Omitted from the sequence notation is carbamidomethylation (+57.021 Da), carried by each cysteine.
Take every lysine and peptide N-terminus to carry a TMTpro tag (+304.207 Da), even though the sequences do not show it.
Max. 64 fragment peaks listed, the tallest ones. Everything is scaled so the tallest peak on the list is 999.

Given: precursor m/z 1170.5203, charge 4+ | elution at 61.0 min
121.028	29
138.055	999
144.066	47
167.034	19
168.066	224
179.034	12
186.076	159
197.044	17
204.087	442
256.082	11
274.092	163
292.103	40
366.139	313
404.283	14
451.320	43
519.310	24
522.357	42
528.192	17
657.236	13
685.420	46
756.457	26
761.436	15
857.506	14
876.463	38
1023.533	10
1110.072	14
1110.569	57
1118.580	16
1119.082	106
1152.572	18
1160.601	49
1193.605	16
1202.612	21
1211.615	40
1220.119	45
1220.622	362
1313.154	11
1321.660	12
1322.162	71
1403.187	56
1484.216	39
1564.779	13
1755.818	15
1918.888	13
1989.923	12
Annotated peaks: 451.320 [y1]; 522.357 [y2]; 685.420 [y3]; 756.457 [y4]; 857.506 [y5]; 404.283 [b1]; 519.310 [b2]; 761.436 [b4]; 876.463 [b5]; 1023.533 [b6]; 1152.572 [b7]; 138.055 [HexNAc fragment]; 144.066 [HexNAc fragment]; 168.066 [HexNAc-2H2O]; 186.076 [HexNAc-H2O]; 204.087 [HexNAc]; 366.139 [HexHexNAc]; 528.192 [Hex2HexNAc]; 1119.082 [Y0++]; 1220.622 [Y1++]; 1322.162 [Y2++]; 1403.187 [Y3++]; 1484.216 [Y4++]
Potential peptides:
1. VDLEDFENNTAYAK with an N-glycan of about 2442 Da, composition not settled [fairly high]

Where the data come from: Sampled organism(s): Homo sapiens. Sample conditions: material: aortic valve leaflet; extract: guanidine HCl extract, glycopeptide enriched (HILIC-Z); multiplexed groups: control valve, noncalcified and calcified regions of diseased valve, pooled reference. Proteins were digested with trypsin. Mass spectrometer Orbitrap Ascend, fragmentation HCD.